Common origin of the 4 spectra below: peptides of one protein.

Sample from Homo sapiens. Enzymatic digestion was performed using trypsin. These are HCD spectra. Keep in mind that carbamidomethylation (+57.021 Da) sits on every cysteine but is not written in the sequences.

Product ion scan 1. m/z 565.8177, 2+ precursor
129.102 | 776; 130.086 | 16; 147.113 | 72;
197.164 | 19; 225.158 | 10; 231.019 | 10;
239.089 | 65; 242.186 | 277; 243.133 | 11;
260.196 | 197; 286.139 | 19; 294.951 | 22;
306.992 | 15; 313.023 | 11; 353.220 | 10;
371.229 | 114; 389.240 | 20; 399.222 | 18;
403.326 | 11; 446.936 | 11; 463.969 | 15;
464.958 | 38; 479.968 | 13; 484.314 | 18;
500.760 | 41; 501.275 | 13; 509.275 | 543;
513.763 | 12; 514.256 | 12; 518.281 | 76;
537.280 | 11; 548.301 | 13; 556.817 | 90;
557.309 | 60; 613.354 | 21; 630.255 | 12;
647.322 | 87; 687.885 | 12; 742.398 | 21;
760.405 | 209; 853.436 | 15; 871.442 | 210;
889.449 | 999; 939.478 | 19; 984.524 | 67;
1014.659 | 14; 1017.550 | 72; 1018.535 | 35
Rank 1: IKELEEELK
Estimated confidence: 0.99
Assigned peaks: 889.449 [y7], 129.102 [y1-H2O], 509.275 [y8++], 242.186 [b2], 871.442 [b7], 760.405 [y6], 260.196 [y2], 371.229 [b3], 556.817 [prec-H2O++], 647.322 [y5], 518.281 [y4], 147.113 [y1], 1017.550 [y8], 984.524 [b8], 557.309 [prec-NH3++], 500.760 [y8-NH3++], 613.354 [b5], 742.398 [b6], 389.240 [y3], 484.314 [b4], 130.086 [y1-NH3], 853.436 [b7-H2O], 243.133 [EL internal], 225.158 [b2-NH3], 353.220 [b3-H2O]

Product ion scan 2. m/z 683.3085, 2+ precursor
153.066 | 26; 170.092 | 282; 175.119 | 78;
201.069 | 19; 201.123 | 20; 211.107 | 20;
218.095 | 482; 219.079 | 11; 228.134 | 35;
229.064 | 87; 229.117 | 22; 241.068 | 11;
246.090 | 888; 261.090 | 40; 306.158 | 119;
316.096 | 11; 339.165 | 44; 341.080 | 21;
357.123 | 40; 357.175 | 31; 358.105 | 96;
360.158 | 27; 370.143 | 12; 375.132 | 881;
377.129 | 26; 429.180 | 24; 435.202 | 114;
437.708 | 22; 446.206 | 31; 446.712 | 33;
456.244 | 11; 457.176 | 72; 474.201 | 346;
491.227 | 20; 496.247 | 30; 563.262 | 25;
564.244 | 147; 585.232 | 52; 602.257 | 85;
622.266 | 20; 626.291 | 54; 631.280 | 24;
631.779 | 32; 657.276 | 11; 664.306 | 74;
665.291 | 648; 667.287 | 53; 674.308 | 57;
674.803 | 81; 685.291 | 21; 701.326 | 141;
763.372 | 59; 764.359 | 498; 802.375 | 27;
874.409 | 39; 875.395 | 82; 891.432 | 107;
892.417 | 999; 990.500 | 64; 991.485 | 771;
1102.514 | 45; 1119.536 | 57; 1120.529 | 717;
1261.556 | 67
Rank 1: NMEVQVTQ[+0.9840]EMR
Estimated confidence: 0.99
Assigned peaks: 892.417 [y7], 246.090 [b2], 375.132 [b3], 991.485 [y8], 1120.529 [y9], 665.291 [y5], 764.359 [y6], 218.095 [a2], 474.201 [b4], 564.244 [y4], 701.326 [b6], 306.158 [y2], 435.202 [y3], 358.105 [b3-NH3], 229.064 [b2-NH3], 602.257 [b5], 875.395 [y7-NH3], 175.119 [y1], 457.176 [b4-NH3], 674.308 [prec-H2O++], 626.291 [y10++], 585.232 [b5-NH3], 1102.514 [y9-H2O], 339.165 [EVQ-H2O internal], 261.090 [ME internal], 357.123 [b3-H2O], 874.409 [y7-H2O], 228.134 [VQ internal], 446.712 [y7++], 446.206 [a4], 357.175 [EVQ internal], 496.247 [y8++], 802.375 [b7], 360.158 [MEV internal], 437.708 [y7-H2O++], 229.117 [EV internal], 201.123 [VT internal], 211.107 [EV-H2O internal], 456.244 [EVQV internal]

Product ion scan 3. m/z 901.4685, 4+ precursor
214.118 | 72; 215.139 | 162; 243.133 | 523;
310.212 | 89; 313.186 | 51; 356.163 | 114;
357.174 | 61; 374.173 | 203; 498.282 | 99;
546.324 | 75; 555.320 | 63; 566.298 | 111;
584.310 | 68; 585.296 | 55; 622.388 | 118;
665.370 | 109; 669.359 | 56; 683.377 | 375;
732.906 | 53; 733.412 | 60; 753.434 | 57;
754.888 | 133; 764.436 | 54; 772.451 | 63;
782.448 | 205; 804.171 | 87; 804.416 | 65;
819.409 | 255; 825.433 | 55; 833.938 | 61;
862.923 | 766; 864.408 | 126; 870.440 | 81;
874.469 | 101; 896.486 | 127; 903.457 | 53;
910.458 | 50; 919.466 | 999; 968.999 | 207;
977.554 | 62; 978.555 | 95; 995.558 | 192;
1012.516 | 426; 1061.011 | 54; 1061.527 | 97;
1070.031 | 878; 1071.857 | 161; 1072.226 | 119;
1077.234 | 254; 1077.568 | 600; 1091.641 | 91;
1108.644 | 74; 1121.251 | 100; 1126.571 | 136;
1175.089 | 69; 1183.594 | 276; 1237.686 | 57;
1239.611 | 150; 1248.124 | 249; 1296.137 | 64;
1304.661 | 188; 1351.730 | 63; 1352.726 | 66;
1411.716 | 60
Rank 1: ELMPLVVNVLENLDSVLSENQEHEVELELLR
Estimated confidence: 0.99
Assigned peaks: 919.466 [y15++], 1070.031 [y18++], 862.923 [y14++], 1077.568 [y28+++ isotope], 243.133 [b2], 1012.516 [y17++], 683.377 [b6], 1183.594 [y20++], 819.409 [y13++], 1077.234 [y28+++], 1248.124 [y21++], 968.999 [y16++], 782.448 [b7], 374.173 [b3], 995.558 [b9], 1304.661 [y22++], 215.139 [a2], 1239.611 [y21-NH3++], 1126.571 [y19++], 754.888 [y12++], 896.486 [b8], 622.388 [PLVVNV internal], 356.163 [b3-H2O], 566.298 [b5-H2O], 665.370 [b6-H2O], 310.212 [PLV internal], 1108.644 [b10], 214.118 [VN internal], 1175.089 [y20-NH3++], 584.310 [b5], 1352.726 [b12 isotope], 1296.137 [y22-NH3++], 772.451 [y6], 1351.730 [b12], 977.554 [b9-H2O], 357.174 [LEN internal], 1237.686 [b11], 764.436 [b7-H2O], 313.186 [VVN internal], 910.458 [y15-H2O++]

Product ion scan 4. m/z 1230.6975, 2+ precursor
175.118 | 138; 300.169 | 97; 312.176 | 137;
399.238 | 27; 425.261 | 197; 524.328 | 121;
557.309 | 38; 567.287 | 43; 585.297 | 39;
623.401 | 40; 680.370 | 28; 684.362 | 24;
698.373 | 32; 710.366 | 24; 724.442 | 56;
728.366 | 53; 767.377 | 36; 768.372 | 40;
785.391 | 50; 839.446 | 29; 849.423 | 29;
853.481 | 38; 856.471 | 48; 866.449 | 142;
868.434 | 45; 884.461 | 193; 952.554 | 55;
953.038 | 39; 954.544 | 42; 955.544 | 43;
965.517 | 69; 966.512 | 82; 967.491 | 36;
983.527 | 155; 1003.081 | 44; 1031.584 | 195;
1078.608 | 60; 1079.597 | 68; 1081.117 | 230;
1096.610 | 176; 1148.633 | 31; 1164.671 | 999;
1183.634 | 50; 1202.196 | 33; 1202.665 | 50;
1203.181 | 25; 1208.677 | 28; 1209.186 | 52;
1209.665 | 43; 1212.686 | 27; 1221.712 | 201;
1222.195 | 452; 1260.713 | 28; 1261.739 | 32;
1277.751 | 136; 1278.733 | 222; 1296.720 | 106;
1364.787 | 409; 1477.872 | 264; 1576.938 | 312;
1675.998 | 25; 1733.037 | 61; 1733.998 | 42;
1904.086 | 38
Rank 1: LWVGTGNGVVISIPLTETVVLHR
Estimated confidence: 0.99
Assigned peaks: 1164.671 [y10], 1222.195 [prec-NH3++], 1364.787 [y12], 1576.938 [y14], 1477.872 [y13], 1081.117 [y21++], 425.261 [y3], 1031.584 [y20++], 884.461 [b9], 1096.610 [b11], 983.527 [b10], 866.449 [b9-H2O], 175.118 [y1], 312.176 [y2], 1277.751 [y11], 524.328 [y4], 1296.720 [b13], 300.169 [b2], 966.512 [b10-NH3], 965.517 [b10-H2O], 1079.597 [b11-NH3], 1733.037 [y16], 1078.608 [b11-H2O], 724.442 [y6], 952.554 [y18++], 728.366 [b7], 1183.634 [b12], 785.391 [b8], 1003.081 [y19++], 955.544 [y8 isotope], 954.544 [y8], 768.372 [b8-NH3], 623.401 [y5], 853.481 [y7], 557.309 [b5], 1904.086 [y18], 767.377 [b8-H2O], 1260.713 [y11-NH3], 399.238 [b3], 1675.998 [y15], 710.366 [b7-H2O]

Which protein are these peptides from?
C-Jun-amino-terminal kinase-interacting protein 3 (MAPK8IP3, Q9UPT6).

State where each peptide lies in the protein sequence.
ELMPLVVNVLENLDSVLSENQEHEVELELLR (54-84), NMEVQVTQEMR (316-326), IKELEEELK (476-484), LWVGTGNGVVISIPLTETVVLHR (1157-1179).

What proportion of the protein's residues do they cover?
Residues covered: 74; residues in the protein: 1336; coverage: 6%.